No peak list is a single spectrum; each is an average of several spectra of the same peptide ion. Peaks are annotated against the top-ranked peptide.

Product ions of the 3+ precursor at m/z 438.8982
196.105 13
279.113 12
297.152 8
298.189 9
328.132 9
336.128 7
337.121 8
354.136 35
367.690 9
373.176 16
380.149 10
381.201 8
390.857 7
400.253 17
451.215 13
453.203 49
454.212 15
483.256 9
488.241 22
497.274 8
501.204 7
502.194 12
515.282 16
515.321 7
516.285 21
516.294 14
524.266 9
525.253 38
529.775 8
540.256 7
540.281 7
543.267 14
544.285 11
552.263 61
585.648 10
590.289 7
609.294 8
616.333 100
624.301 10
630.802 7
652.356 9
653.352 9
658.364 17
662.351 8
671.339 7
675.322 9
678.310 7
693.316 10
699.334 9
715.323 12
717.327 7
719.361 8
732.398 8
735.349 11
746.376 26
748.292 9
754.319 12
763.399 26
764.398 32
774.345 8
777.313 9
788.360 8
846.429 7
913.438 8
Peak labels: 515.282 = y4, 616.333 = y5 +T, 763.399 = y6 +F, 354.136 = b3 +THD, 453.203 = b4 +V, 552.263 = b5 +V, 699.334 = b6 +F, 497.274 = y4-H2O, 746.376 = y6-NH3, 529.775 = y9-H2O^2+, 336.128 = b3-H2O, 524.266 = a5, 671.339 = a6, 373.176 = internal TDR, 454.212 = b4 M+1
Interpretation: THDVVFTDRPK (almost certain, 99%)
Mods: none; Molecular formula: C58H91N17O18; Monoisotopic mass: 1313.6728 Da; Bonds covered: 5 of 10

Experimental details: Organism: Zea mays. Fragmentation: CID.